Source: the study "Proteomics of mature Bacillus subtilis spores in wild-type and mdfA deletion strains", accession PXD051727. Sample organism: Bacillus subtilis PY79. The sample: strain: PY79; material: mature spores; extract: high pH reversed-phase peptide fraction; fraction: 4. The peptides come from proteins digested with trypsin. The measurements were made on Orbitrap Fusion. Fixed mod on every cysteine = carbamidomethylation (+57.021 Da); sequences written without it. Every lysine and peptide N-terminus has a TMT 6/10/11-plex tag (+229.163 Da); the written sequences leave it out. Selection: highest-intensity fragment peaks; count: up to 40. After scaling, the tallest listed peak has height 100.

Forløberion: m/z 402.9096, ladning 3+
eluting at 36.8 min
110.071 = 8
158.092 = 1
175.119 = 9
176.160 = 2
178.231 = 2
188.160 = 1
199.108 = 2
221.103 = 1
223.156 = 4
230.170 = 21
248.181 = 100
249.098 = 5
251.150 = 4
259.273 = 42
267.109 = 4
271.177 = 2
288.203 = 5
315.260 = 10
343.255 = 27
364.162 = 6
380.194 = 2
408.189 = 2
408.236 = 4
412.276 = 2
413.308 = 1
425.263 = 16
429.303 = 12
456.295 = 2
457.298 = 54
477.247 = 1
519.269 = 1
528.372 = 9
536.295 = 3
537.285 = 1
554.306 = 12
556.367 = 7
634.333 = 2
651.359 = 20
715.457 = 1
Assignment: LNVPEHIR [very strong]
PTMs: only the fixed ones | Formula: C51[13C]4H92N15[15N]O14 | Theoretical neutral mass: 1205.7083 Da | Precursor mass error: -1.1 ppm | Cleavages seen: 7 of 7 | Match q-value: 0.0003 | Organism: Bacillus subtilis | Observed mass: 1205.707 Da
Peak annotations: 457.30 is b2+; 343.26 is b1+; 230.17 is whole tag; 651.36 is y5+; 425.26 is y3+; 429.30 is a2+; 554.31 is y4+; 315.26 is a1+; 175.12 is y1+; 528.37 is a3+; 110.07 is imm. H; 556.37 is b3+; 364.16 is int PEH; 288.20 is y2+; 249.10 is int EH-H2O; 267.11 is int EH; 223.16 is int HI-CO; 408.24 is y3-NH3+; 251.15 is int HI; 536.30 is y4-H2O+; 634.33 is y5-NH3+; 271.18 is y2-NH3+; 380.19 is int EHI; 477.25 is int PEHI; 158.09 is y1-NH3+